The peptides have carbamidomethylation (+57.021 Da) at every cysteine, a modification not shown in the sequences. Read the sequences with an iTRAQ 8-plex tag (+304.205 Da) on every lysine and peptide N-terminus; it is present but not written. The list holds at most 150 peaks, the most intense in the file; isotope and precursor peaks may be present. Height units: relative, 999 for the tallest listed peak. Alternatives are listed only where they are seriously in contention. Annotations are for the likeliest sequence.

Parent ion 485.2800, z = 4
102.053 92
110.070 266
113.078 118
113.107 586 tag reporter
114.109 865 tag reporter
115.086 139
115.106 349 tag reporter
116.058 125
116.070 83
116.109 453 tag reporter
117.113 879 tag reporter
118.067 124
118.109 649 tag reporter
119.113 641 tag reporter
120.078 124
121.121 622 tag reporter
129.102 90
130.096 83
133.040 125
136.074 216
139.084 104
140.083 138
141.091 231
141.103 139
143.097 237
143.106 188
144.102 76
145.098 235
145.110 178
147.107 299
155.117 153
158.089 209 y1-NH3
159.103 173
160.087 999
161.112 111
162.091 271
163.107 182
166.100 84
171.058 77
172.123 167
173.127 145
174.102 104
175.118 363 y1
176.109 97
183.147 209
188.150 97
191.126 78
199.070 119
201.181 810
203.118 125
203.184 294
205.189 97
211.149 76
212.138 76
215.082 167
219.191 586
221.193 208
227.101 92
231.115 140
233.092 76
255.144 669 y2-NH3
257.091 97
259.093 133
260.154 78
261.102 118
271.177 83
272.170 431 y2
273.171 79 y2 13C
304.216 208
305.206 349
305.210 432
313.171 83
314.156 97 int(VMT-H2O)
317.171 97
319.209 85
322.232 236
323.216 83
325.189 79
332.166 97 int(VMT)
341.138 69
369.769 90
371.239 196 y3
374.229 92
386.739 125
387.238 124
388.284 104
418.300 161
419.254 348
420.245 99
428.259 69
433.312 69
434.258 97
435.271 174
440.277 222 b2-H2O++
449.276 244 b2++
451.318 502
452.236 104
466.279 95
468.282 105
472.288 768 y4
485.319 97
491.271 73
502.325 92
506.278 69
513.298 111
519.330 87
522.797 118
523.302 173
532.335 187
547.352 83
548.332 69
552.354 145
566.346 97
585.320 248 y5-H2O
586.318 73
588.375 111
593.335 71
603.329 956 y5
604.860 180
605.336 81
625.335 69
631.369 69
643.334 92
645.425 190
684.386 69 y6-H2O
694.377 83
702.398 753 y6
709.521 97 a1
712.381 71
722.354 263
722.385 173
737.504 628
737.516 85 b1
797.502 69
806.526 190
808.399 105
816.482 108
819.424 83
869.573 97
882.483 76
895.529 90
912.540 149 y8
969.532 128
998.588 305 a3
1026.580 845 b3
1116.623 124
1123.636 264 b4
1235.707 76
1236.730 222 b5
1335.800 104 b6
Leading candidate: KCEPIVMTVPR, confident
Mods: only the fixed ones
Molecular formula: C71[13C]14H148N22[15N]2O22S2
Theoretical neutral mass: 1937.1052 Da
Protein match: Coronin-1B (Coro1b, Q9WUM3)
Organism: Mus musculus
Neutral mass: 1937.091 Da
Order not shown by the fragments: none

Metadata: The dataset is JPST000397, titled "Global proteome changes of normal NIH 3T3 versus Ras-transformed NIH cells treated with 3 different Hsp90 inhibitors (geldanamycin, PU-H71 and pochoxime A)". The sample was obtained from Mus musculus. Digestion enzyme: trypsin. Source instrument: TripleTOF 5600.